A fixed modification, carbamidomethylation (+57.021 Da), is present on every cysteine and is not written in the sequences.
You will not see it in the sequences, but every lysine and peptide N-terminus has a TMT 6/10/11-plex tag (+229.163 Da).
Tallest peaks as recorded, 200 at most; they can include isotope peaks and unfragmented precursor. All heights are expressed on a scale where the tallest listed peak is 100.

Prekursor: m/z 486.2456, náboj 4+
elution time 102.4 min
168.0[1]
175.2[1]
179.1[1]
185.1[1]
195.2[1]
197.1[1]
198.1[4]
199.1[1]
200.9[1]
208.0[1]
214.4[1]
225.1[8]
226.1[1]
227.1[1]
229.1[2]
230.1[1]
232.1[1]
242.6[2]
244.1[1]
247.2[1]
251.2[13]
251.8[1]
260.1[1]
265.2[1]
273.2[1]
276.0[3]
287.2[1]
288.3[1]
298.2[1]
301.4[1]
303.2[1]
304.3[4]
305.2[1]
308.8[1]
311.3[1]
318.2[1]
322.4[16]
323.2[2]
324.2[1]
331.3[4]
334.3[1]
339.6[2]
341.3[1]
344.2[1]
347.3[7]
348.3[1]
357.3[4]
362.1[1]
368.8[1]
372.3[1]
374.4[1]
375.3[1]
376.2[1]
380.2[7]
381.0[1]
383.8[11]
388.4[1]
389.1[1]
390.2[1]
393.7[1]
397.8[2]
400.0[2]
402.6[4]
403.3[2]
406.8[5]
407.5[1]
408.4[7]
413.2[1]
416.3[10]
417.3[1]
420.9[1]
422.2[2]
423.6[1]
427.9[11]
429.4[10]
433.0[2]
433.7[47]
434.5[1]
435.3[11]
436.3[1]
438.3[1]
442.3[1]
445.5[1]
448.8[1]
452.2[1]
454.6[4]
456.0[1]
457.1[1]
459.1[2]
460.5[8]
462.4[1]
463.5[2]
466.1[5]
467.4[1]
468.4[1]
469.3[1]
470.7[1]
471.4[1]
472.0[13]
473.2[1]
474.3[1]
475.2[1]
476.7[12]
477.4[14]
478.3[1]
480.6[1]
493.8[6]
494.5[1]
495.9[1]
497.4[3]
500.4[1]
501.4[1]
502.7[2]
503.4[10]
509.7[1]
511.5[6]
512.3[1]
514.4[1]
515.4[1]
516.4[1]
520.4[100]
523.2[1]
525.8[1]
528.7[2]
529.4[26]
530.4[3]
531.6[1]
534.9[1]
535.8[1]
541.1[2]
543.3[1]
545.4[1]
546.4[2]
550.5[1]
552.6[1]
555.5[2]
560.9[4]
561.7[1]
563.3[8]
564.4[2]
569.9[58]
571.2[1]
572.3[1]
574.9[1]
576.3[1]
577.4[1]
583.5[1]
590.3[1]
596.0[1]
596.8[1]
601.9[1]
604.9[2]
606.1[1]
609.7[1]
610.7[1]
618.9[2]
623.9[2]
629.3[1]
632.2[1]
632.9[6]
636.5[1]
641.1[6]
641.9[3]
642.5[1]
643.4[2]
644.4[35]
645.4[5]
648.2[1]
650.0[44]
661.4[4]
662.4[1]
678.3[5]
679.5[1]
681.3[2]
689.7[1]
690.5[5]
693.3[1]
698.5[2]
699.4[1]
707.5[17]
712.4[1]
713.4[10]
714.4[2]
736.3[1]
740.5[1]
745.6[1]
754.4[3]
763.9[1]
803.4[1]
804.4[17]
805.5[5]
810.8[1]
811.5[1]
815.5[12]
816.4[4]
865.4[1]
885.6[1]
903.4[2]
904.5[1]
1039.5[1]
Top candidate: WLDCVSHHDQLFR (confidence 0.99)
Modifications: only the fixed ones; Molecular formula: C84[13C]4H129N24[15N]O23S; Calculated monoisotopic mass: 1940.9518 Da; Precursor mass error: +0.7 ppm; Backbone bonds with an ion: 10 of 12; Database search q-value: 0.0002; From protein: 1-phosphatidylinositol 3-phosphate 5-kinase (PIKFYVE, Q9Y2I7); Position in protein: 418-430; Measured neutral mass: 1940.953 Da
Marked peaks: 435.3: y3 +LFR, 563.3: y4 +Q, 678.3: y5 +D, 815.5: y6 +H, 408.4: y6 2+, 476.7: y7 2+ +H, 520.4: y8 2+ +S, 569.9: y9 2+ +V, 650.0: y10 2+ +C, 433.7: y10 3+, 707.5: y11 2+ +D, 472.0: y11 3+, 416.3: b1 +W, 529.4: b2 +L, 644.4: b3 +D, 804.4: b4 +C, 632.9: b8 2+, 690.5: b9 2+ +D, 754.4: b10 2+ +Q, 503.4: b10 3+, 304.3: y2-H2O, 546.4: y4-NH3, 661.4: y5-NH3, 427.9: y10-H2O 3+ or y10-NH3 3+, 417.3: b1 isotope, 436.3: y3 isotope, 530.4: b2 isotope, 564.4: y4 isotope, 645.4: b3 isotope, 662.4: y5-NH3 isotope, 679.5: y5 isotope, 805.5: b4 isotope, 816.4: y6 isotope

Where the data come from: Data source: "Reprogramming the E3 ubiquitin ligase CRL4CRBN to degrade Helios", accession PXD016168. The sample was taken from Homo sapiens. Experimental condition: run type: fraction series; strain: Jurkat; material: cells; health: T-cell acute lymphoblastic leukemia cell line; time: 4 hours; tmt channels: vehicle (DMSO) x3, ALV1 1 µM, ALV2 1 µM; fraction: 7. The protease here was trypsin. Precursors were fragmented using CID; instrument: Orbitrap Fusion Lumos. Fragment tolerance: 0.5 m/z.